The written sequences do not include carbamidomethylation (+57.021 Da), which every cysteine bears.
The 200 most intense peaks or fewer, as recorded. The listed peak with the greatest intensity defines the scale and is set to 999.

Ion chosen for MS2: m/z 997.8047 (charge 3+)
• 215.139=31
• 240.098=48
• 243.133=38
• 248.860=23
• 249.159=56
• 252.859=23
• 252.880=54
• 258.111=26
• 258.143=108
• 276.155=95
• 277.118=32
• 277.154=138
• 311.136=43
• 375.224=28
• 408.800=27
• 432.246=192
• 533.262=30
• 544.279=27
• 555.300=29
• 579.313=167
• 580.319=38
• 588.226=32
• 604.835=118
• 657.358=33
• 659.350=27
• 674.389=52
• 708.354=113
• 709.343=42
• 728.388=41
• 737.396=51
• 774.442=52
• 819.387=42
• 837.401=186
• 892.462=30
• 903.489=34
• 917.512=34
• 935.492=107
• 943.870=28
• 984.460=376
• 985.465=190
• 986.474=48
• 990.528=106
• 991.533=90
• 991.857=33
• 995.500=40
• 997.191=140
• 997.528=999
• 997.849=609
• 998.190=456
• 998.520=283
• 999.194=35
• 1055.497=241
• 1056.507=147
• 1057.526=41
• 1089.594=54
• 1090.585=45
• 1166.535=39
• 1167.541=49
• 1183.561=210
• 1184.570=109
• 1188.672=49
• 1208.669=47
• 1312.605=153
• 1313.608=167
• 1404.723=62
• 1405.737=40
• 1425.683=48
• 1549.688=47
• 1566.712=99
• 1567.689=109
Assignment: LYIGNLNFNSDEGEIEQAFEEFGVEK (99%)
Calculated mass: 2990.3822 Da
Error: +3.4 ppm
Explained intensity: 46%
Bonds covered: 14 of 25
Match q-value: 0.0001
Protein match: RRM domain-containing protein (NEMVEDRAFT_v1g133819, A7SV94)
Species: Nematostella vectensis
Measured neutral mass: 2990.392 Da
Annotated peaks:
215.139: int EI-CO
243.133: int EI
249.159: a2+
258.143: y2-H2O+
276.155: y2+
277.118: int FE
277.154: b2+
375.224: y3+
432.246: y4+
544.279: b5-NH3+
579.313: y5+
580.319: y5+ iso1
657.358: b6-NH3+
674.389: b6+
708.354: y6+
819.387: y7-H2O+
837.401: y7+
935.492: b8+
984.460: y8+
985.465: y8+ iso1
986.474: y8+ iso2
1055.497: y9+
1056.507: y9+ iso1
1166.535: y10-NH3+
1167.541: y10-NH3+ iso1
1183.561: y10+
1184.570: y10+ iso1
1312.605: y11+
1313.608: y11+ iso1
1425.683: y12+
1549.688: b14-NH3+
1566.712: b14+

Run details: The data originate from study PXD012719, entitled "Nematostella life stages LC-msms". Biological source: Nematostella vectensis. The digest was prepared with trypsin. Instrument: Q Exactive, HCD.